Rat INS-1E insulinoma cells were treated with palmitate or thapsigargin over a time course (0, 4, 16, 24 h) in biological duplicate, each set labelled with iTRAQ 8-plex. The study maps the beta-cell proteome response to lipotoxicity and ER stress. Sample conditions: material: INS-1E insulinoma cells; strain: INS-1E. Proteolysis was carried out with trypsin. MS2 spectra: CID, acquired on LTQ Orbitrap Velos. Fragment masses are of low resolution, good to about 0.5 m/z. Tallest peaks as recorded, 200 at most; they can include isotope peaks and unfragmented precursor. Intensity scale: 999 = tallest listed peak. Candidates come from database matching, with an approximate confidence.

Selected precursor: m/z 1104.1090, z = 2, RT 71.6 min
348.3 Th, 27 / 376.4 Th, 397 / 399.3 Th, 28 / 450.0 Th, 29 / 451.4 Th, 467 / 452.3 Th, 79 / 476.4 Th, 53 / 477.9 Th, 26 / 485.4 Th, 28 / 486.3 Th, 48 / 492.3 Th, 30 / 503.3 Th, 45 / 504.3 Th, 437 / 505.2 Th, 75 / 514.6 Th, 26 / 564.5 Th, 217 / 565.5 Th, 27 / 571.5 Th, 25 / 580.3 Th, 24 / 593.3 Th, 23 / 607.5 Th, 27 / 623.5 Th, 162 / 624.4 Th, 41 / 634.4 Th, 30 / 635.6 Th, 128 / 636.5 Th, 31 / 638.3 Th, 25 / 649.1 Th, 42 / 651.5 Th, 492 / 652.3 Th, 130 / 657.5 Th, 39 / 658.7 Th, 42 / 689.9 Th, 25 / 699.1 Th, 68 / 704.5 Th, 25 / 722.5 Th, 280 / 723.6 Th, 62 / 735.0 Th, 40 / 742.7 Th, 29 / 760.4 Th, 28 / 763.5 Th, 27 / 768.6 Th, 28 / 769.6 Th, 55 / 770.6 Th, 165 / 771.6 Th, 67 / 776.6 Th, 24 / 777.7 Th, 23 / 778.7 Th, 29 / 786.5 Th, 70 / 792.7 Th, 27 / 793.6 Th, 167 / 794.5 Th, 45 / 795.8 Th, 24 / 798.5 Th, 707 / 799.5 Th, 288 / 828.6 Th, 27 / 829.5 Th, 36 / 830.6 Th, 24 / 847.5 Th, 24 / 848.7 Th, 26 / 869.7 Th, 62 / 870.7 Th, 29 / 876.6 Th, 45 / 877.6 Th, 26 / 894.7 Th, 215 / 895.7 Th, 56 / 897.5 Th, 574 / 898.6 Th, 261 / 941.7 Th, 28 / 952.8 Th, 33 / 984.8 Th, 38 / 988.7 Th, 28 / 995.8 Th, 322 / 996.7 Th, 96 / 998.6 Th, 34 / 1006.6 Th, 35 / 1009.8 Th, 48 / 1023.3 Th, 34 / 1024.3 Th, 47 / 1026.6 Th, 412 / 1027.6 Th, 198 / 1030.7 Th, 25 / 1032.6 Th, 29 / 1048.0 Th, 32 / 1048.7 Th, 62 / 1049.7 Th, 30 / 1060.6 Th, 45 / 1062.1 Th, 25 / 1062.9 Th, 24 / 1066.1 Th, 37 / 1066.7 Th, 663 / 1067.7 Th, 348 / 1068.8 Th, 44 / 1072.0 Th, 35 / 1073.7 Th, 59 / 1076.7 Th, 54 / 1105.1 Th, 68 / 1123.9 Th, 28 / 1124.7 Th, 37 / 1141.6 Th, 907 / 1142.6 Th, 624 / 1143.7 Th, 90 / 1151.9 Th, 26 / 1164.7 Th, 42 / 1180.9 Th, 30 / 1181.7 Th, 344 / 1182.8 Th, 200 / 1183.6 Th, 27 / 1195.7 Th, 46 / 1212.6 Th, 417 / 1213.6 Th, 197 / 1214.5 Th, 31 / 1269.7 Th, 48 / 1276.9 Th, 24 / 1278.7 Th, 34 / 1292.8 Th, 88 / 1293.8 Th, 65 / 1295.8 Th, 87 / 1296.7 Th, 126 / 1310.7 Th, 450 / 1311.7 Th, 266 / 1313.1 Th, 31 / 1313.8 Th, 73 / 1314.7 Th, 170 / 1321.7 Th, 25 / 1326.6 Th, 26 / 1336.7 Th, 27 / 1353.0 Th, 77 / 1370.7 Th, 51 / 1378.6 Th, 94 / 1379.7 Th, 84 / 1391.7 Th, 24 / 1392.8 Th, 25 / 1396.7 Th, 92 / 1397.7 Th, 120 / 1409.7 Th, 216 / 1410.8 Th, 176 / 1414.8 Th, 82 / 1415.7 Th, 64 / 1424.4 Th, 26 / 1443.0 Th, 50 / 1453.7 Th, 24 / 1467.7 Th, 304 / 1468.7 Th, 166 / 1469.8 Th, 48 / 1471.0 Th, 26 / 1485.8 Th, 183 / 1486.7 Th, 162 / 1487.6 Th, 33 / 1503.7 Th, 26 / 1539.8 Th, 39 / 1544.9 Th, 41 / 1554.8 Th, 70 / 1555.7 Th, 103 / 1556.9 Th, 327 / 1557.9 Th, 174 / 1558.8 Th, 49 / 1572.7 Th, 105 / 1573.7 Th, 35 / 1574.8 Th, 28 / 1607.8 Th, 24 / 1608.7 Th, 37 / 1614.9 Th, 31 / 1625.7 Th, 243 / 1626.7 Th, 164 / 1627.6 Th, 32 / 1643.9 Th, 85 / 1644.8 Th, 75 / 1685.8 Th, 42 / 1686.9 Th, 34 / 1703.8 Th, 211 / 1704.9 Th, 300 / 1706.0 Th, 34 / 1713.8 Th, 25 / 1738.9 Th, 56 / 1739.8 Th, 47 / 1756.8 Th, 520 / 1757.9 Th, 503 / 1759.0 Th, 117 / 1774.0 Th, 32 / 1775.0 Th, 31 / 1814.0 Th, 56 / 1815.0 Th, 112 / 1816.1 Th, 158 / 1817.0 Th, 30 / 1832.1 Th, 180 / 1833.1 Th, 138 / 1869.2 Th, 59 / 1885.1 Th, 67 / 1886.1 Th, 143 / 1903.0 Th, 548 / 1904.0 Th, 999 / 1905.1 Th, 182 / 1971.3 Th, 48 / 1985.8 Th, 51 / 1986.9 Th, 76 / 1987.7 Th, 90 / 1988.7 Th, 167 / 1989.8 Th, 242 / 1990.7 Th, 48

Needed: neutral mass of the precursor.
Neutral mass = 2 × (m/z − 1.00728) = 2206.203 Da.

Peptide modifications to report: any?
Yes, the peptide is modified: an iTRAQ 8-plex tag on the N-terminus and an iTRAQ 8-plex tag on K15.

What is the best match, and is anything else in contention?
{"[iTRAQ8plex]-AQFFVEDATTASALK[iTRAQ8plex]": "confident, 99%"}

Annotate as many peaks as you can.
1141.6 = b7; 798.5 = b4; 1066.7 = y8; 1142.6 = b7 M+1; 897.5 = b5; 1756.8 = b14; 1757.9 = b14 M+1; 651.5 = b3; 451.4 = y1; 1310.7 = y10; 504.3 = b2; 1212.6 = b8; 1026.6 = b6; 376.4 = b1; 1067.7 = y8 M+1; 1181.7 = y9; 1556.9 = y12; 995.8 = y7; 1467.7 = b11-H2O; 799.5 = b4 M+1; 722.5 = y4; 1311.7 = y10 M+1; 898.6 = b5 M+1; 564.5 = y2; 1409.7 = y11; 894.7 = y6; 1703.8 = y13; 1182.8 = y9 M+1; 1027.6 = b6 M+1; 1213.6 = b8 M+1; 1485.8 = b11; 1832.1 = y14; 1410.8 = y11 M+1; 1557.9 = y12 M+1; 793.6 = y5; 623.5 = a3; 1486.7 = b11 M+1; 1833.1 = y14 M+1; 652.3 = b3 M+1; 635.6 = y3; 1296.7 = b9-NH3; 1397.7 = b10-NH3; 1815.0 = y14-NH3; 1572.7 = b12; 1555.7 = b12-NH3; 996.7 = y7 M+1; 1396.7 = b10-H2O; 1292.8 = y10-H2O; 1295.8 = b9-H2O; 1643.9 = b13; 1414.8 = b10; 452.3 = y1 M+1; 505.2 = b2 M+1; 1644.8 = b13 M+1; 1313.8 = b9; 1554.8 = b12-H2O; 1415.7 = b10 M+1; 723.6 = y4 M+1; 1048.7 = y8-H2O; 1814.0 = y14-H2O; 1738.9 = b14-H2O; 895.7 = y6 M+1; 476.4 = a2; 486.3 = b2-H2O; 1195.7 = b8-NH3; 794.5 = y5 M+1; 876.6 = y6-H2O; 1164.7 = y9-NH3; 1124.7 = b7-NH3; 1573.7 = b12 M+1; 998.6 = a6; 636.5 = y3 M+1; 634.4 = b3-NH3; 1049.7 = y8-H2O M+1; 565.5 = y2 M+1; 348.3 = a1; 704.5 = y4-H2O

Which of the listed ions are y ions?
y1, y2, y3, y4, y5, y6, y7, y8, y9, y10, y11, y12, y13 and y14.

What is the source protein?
Nuclear RNA export factor 1 (rCG_48381, A6HZT5, Rattus norvegicus), residues 158 to 172; the same sequence is also encoded elsewhere (other genes: 1).

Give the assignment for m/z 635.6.
The m/z 635.6 peak is y3, meaning the last 3 residues (ALK), charge 1+.